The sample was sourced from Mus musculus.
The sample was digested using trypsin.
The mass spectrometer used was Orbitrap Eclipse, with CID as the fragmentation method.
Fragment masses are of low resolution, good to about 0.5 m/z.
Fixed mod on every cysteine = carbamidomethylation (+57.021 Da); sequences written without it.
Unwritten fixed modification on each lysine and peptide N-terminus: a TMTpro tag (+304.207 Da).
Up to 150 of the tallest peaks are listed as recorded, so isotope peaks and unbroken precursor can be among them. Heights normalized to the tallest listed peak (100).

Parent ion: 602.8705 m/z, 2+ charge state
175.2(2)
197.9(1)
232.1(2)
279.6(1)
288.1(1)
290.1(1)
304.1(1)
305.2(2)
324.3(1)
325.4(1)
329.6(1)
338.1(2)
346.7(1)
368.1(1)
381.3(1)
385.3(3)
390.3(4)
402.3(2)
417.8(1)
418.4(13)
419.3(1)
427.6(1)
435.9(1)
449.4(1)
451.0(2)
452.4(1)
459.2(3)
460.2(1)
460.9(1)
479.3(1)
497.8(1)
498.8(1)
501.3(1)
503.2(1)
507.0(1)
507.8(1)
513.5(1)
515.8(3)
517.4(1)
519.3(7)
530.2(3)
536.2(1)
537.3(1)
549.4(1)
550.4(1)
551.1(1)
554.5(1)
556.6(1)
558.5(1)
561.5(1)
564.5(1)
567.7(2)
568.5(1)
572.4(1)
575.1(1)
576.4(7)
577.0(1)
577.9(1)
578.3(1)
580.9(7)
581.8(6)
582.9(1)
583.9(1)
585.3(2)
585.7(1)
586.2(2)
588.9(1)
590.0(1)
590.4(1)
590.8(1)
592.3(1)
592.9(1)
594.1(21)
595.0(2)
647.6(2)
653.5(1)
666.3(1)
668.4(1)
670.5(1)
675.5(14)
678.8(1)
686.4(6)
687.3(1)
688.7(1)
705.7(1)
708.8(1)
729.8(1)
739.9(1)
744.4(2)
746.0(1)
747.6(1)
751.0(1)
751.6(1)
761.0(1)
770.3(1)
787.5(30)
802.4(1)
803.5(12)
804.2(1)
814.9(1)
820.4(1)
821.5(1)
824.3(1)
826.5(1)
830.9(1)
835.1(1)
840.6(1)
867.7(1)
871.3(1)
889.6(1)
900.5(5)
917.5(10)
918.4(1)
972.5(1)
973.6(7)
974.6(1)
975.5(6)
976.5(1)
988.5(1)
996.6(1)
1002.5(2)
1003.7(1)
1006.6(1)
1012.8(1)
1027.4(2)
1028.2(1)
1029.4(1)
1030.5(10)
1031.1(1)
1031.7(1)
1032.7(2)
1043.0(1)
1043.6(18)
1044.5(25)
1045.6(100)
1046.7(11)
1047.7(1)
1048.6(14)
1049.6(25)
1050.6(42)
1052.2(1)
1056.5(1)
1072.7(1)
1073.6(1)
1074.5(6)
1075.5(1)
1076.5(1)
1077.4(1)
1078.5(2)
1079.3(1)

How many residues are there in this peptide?
Peptide length = 8 residues.

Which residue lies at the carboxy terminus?
R = arginine.

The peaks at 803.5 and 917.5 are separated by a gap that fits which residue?
The observed gap, 114.0, agrees with the residue mass of asparagine (N), 114.0.

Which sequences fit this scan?
LTGVQNLR
Certainty: 0.99

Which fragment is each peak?
mz,ion
390.3,a1
402.3,y3
418.4,b1
419.3,b1 iso1
519.3,b2
530.2,y4
576.4,b3
594.1,parent-18^2+
675.5,b4
686.4,y6
687.3,y6 iso1
787.5,y7
803.5,b5
900.5,b6-17
917.5,b6
918.4,b6 iso1
1030.5,b7

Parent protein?
Spectrin alpha chain, non-erythrocytic 1 (Sptan1, P16546), residues 1796 to 1803.

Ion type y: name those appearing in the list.
y3, y4, y6 and y7.

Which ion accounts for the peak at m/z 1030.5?
Assignment for m/z 1030.5: b7, i.e. the first 7 residues (LTGVQNL), charge 1+.